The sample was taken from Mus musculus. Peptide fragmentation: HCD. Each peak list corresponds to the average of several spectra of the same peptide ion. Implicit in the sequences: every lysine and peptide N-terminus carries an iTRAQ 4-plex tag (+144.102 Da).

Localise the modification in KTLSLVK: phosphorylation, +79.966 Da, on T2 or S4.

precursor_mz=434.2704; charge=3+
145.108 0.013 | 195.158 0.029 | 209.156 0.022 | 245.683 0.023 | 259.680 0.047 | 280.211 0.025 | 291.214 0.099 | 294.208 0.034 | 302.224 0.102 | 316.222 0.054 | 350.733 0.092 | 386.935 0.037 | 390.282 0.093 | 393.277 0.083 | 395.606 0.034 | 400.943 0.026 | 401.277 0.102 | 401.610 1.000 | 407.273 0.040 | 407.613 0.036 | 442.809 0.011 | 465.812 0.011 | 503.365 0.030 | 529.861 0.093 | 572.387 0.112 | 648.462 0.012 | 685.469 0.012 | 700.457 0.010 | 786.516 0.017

Compatible with b2^2+ at 259.680 and b3^2+ at 316.222: S4. Not compatible: T2. S4 is the site: KTLS(ph)LVK.

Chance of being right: 0.99
Matched peaks: prec-98^3+ at 401.610, y4-98 at 572.387, y1 at 291.214, y2 at 390.282, b4-98^2+ at 350.733, b3^2+ at 316.222, b2^2+ at 259.680, b5-98^2+ at 407.273, y3 at 503.365, b1^2+ at 209.156, y6-98 at 786.516, intact tag at 145.108, y5-98 at 685.469, b4-98 at 700.457